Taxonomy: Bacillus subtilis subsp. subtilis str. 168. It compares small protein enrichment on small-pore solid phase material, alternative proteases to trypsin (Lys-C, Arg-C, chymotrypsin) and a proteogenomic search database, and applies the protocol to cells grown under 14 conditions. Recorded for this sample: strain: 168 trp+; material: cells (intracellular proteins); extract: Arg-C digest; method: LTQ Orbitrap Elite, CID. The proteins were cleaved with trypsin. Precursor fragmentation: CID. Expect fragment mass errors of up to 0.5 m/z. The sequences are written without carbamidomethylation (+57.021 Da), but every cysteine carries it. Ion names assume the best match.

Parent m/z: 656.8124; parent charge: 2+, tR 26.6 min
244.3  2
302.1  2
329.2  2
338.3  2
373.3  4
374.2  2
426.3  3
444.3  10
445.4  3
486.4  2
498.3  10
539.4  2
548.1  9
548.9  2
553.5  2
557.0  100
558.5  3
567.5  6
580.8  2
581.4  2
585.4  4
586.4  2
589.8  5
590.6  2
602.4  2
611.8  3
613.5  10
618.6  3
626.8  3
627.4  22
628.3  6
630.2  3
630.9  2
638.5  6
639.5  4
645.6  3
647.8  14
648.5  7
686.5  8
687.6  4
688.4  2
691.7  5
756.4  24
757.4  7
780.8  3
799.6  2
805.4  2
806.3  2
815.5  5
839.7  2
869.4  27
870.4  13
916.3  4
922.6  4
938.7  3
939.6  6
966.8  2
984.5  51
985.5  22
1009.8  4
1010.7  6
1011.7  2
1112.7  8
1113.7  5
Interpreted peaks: y2 338.3; y3 498.3; y4 627.4; y5 756.4; y6 869.4; y7 984.5; y8 1112.7; y8++ 557.0; y9++ 613.5; b4 444.3; b6 686.5; b7 815.5; y8-H2O++ 548.1; b4-H2O 426.3; b5-H2O 539.4; p-H2O++ 647.8; b4 iso1 445.4; y4 iso1 628.3; b6 iso1 687.6; y5 iso1 757.4; y6 iso1 870.4; y7 iso1 985.5; y8 iso1 1113.7
Sequences that fit:
1. SLKDLEECYR (99%)
PTMs: only the fixed ones
Chemical formula: C55H89N15O20S
Precursor mass error: -2.0 ppm
Share of listed intensity explained: 73%
Bonds covered: 8 of 9
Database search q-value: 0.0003
Protein match: Uncharacterized protein YerC (yerC, Q7BVT7)
Neutral mass: 1311.610 Da
Order not fixed by the main ion series: Y9-R10